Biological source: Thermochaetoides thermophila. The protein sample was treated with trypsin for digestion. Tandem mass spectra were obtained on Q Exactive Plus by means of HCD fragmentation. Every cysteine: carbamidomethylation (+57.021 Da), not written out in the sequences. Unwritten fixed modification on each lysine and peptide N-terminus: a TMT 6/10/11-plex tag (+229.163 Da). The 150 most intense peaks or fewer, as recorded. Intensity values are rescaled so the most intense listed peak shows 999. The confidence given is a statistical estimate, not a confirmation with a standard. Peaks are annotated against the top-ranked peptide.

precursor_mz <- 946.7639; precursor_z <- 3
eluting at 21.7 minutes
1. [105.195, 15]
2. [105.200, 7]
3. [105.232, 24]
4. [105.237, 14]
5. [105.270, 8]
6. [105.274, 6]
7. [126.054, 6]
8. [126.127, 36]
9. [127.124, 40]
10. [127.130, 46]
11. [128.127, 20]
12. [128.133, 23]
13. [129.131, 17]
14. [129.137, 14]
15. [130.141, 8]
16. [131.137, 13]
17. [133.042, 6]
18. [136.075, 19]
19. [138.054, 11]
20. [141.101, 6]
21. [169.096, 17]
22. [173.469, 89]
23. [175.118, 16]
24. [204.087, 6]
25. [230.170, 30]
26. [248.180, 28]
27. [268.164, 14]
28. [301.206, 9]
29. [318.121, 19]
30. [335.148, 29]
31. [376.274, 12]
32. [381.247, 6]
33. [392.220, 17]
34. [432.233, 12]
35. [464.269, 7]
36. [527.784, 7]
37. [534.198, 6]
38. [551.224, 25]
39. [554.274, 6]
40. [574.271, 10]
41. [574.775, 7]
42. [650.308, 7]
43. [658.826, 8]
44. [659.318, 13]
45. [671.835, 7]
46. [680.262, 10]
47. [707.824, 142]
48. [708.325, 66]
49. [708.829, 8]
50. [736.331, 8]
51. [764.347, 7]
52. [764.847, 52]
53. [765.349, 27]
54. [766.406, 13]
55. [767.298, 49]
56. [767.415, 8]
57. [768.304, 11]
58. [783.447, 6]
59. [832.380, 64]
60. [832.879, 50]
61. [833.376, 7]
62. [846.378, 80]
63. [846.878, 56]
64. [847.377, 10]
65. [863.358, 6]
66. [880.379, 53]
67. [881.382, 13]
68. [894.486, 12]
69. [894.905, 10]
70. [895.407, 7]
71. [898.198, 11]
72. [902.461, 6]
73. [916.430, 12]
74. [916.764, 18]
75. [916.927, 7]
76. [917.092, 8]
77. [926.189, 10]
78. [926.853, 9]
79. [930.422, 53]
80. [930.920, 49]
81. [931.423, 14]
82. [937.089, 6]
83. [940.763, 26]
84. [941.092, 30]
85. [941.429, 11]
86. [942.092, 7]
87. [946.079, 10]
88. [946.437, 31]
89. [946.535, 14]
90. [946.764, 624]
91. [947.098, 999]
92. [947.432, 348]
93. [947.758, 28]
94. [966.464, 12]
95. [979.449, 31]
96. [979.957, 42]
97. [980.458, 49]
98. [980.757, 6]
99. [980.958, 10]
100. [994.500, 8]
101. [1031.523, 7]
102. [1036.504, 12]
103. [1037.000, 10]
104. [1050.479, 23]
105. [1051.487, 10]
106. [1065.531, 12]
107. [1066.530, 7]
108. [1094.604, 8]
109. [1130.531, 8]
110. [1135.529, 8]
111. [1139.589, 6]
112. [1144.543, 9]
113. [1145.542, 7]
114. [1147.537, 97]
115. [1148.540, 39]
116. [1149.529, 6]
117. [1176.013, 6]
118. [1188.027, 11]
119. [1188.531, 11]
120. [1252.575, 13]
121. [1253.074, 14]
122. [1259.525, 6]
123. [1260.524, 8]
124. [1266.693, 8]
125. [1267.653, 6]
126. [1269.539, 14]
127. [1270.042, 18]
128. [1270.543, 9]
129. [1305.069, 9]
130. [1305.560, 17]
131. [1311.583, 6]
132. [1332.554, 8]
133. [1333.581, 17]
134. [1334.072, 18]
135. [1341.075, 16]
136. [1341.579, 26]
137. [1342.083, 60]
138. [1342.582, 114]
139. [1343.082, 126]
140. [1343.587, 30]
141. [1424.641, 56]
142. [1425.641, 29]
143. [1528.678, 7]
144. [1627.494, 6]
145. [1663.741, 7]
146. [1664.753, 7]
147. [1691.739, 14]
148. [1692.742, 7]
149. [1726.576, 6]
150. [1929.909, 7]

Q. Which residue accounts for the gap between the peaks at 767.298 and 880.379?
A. Here the gap is 113.081, a match for leucine or isoleucine (L/I) with its residue mass of 113.084.

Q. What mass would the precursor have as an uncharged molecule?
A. It comes to 2837.270 Da, via (m/z − 1.00728) × 3.

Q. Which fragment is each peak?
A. 126.127 reporter, 127.124 reporter, 127.130 reporter, 128.127 reporter, 128.133 reporter, 129.131 reporter, 129.137 reporter, 130.141 reporter, 131.137 reporter, 133.042 immonium C(cam), 136.075 immonium Y, 141.101 PA-CO internal, 169.096 PA internal, 175.118 y(1), 230.170 tag ion, 268.164 PAV internal, 301.206 b(1), 318.121 y(2)-NH3, 335.148 y(2), 381.247 PAVL internal, 392.220 b(4)++, 432.233 b(5)-NH3++, 464.269 b(2), 534.198 y(4)-NH3, 551.224 y(4), 574.271 y(10)++, 574.775 y(10)++ isotope, 650.308 b(9)++, 680.262 y(5), 707.824 b(10)++, 708.325 b(10)++ isotope, 708.829 b(10)++ 2nd isotope, 736.331 b(11)++, 764.847 b(12)++, 765.349 b(12)++ isotope, 766.406 b(4)-NH3, 767.298 y(6), 767.415 b(4)-NH3 isotope, 768.304 y(6) isotope, 846.378 b(13)++, 846.878 b(13)++ isotope, 847.377 b(13)++ 2nd isotope, 863.358 y(7)-NH3, 880.379 y(7), 881.382 y(7) isotope, 894.905 b(14)++, 895.407 b(14)++ isotope, 930.422 b(15)++, 930.920 b(15)++ isotope, 931.423 b(15)++ 2nd isotope, 940.763 p-H2O+++, 941.092 p-H2O+++ isotope, 941.429 p-H2O+++ 2nd isotope, 946.764 p+++, 947.098 p+++ isotope, 947.432 p+++ 2nd isotope, 947.758 p+++ 3rd isotope, 979.449 y(8), 979.957 b(16)++, 980.458 b(16)++ isotope, 980.958 b(16)++ 2nd isotope, 994.500 b(6)-NH3, 1036.504 b(17)++, 1037.000 b(17)++ isotope, 1050.479 y(9), 1051.487 y(9) isotope, 1065.531 b(7)-NH3, 1066.530 b(7)-NH3 isotope, 1135.529 b(19)-H2O++, 1144.543 b(19)++, 1147.537 y(10), 1148.540 y(10) isotope, 1188.027 y(21)++, 1188.531 y(21)++ isotope, 1252.575 b(21)++, 1253.074 b(21)++ isotope, 1260.524 y(22)-H2O++, 1269.539 y(22)++, 1270.042 y(22)++ isotope, 1270.543 y(22)++ 2nd isotope, 1424.641 y(13), 1425.641 y(13) isotope, 1528.678 b(12), 1663.741 a(13), 1664.753 a(13) isotope, 1691.739 b(13), 1692.742 b(13) isotope

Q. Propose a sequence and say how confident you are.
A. AYYRPMACGDGGYPAVLSESECR
Assignment confidence: 99%

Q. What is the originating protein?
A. Carboxypeptidase (CTHT_0026440, G0S6J5, Chaetomium thermophilum), residues 318 to 340.

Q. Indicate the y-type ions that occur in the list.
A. y1, y2, y4, y5, y6, y7, y8, y9, y10, y13, y21 and y22.